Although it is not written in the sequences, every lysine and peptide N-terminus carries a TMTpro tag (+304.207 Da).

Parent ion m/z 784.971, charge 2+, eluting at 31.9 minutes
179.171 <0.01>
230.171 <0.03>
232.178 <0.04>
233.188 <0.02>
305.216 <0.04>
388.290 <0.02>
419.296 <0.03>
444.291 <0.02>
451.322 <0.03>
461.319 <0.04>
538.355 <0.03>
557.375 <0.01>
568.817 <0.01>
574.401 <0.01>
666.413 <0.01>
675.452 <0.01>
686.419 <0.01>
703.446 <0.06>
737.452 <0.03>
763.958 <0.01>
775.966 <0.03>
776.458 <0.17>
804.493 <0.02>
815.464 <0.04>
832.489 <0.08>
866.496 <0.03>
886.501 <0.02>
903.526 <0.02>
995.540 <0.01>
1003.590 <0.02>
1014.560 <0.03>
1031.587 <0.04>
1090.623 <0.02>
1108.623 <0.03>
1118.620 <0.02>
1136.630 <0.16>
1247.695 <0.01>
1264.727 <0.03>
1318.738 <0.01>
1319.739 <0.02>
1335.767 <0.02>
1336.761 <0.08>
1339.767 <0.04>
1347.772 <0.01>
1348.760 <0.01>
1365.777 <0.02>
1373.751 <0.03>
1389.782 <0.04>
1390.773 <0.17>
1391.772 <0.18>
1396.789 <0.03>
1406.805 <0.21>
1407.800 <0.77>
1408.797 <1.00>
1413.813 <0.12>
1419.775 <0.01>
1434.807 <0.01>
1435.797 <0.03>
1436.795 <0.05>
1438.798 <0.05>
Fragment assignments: 305.216 intact tag, 451.322 y1, 461.319 b1, 538.355 y2, 557.375 b2-NH3, 574.401 b2, 666.413 y3, 675.452 a3, 686.419 b3-NH3, 703.446 b3, 737.452 y4, 775.966 parent-H2O++, 776.458 parent-NH3++, 804.493 a4, 815.464 b4-NH3, 832.489 b4, 866.496 y5, 886.501 b5-NH3, 903.526 b5, 995.540 y6, 1003.590 a6, 1014.560 b6-NH3, 1031.587 b6, 1090.623 a7, 1108.623 y7, 1118.620 b7
Sequences that fit:
  RLEEAQSK [very high]
Modified residues: only the fixed ones
Elemental formula: C55[13C]14H119N15[15N]4O21
Theoretical neutral mass: 1567.9179 Da
Bonds covered: 7 of 7

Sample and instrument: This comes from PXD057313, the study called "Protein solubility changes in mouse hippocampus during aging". Organism of origin: Mus musculus. The study examines how protein solubility changes in the mouse hippocampus during aging, profiling soluble and insoluble protein fractions. Samples from different ages and fractions were labelled with 18-plex TMT, pooled, and fractionated by basic pH reverse phase chromatography, so each run holds all conditions. Hippocampal tissue fractions run on short gels, in-gel trypsin digestion, TMT18-plex labelling, pooled, basic pH RP fractionation, nano C18 90 min gradient LC-MS/MS on Orbitrap Exploris 480, data-dependent HCD. Recorded for this sample: run type: fraction series; material: hippocampus; fraction: 40. The peptides result from digestion with trypsin. The mass spectrometer used was Orbitrap Exploris 480, with HCD as the fragmentation method.